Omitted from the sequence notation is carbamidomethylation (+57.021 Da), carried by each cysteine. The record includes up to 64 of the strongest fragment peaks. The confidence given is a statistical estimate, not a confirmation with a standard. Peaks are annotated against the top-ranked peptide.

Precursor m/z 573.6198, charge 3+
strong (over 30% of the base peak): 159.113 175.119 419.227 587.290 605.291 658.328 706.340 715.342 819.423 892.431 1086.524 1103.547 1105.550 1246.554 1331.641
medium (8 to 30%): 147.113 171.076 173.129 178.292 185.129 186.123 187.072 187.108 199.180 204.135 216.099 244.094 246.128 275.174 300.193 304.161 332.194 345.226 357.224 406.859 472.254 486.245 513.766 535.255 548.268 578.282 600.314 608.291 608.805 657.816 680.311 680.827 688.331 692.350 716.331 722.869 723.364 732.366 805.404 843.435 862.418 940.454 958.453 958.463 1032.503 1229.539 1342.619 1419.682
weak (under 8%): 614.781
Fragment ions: 159.113 [a2+], 892.431 [y8+], 587.290 [y5+], 1105.550 [y10+], 658.328 [y6+], 175.119 [y1+], 187.108 [b2+], 1419.682 [y13+], 805.404 [y7+], 608.805 [b12-NH3++], 608.291 [y11-H2O++], 486.245 [y4+], 300.193 [b3+]
Potential peptides:
1. SVLADQGK(fo)SFATSSHR: high, 90%
Elemental formula: C72H115N23O26 | Error: -0.5 ppm | Bonds covered: 9 of 15 | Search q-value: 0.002 | Protein match: Bcl-2-associated transcription factor 1 (Bclaf1, Q8K019) | Position in protein: 412-427 | Organism: Mus musculus | Residues the ladder does not order: S1-V2, A4-Q6, G7-K8, S13-H15

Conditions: The study covers Homo sapiens and Mus musculus. The sample: material: testis lysate; treatment: anti-WSB2 pull-down. The digesting enzyme was trypsin. Instrument | Orbitrap Fusion Lumos. Charge deconvolution was applied to those fragments whose charge was readable.